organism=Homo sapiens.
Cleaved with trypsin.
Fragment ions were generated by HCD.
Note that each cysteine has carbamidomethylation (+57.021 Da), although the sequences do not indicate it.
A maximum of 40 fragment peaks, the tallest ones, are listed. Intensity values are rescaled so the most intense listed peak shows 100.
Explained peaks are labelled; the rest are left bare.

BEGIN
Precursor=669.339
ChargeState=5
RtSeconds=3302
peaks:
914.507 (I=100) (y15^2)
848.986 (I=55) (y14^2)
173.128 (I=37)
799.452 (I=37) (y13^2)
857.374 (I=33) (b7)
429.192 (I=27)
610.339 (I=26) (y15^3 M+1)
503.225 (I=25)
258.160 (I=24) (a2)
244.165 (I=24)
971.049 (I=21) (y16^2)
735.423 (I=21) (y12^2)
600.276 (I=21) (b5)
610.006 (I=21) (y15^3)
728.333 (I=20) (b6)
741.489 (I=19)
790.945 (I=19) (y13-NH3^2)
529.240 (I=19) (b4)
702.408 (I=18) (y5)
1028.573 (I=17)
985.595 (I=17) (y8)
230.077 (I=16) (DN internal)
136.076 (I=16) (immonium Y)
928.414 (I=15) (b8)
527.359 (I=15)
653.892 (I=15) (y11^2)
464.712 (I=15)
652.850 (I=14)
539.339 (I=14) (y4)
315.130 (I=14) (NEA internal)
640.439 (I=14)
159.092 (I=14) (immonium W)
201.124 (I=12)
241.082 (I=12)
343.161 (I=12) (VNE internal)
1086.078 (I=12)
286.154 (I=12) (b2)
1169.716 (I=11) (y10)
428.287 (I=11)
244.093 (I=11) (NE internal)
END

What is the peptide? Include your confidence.
WVNEAQEAASSDNIMVQYHALGLLYHVRK, firm

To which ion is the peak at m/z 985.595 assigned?
It is y8 at m/z 985.595: the last 8 residues (GLLYHVRK), charge 1+.

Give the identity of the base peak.
The ion y15^2 gives the peak at m/z 914.507; it corresponds to the last 15 residues (MVQYHALGLLYHVRK), charge 2+.

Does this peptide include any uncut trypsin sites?
1 altogether: after R28.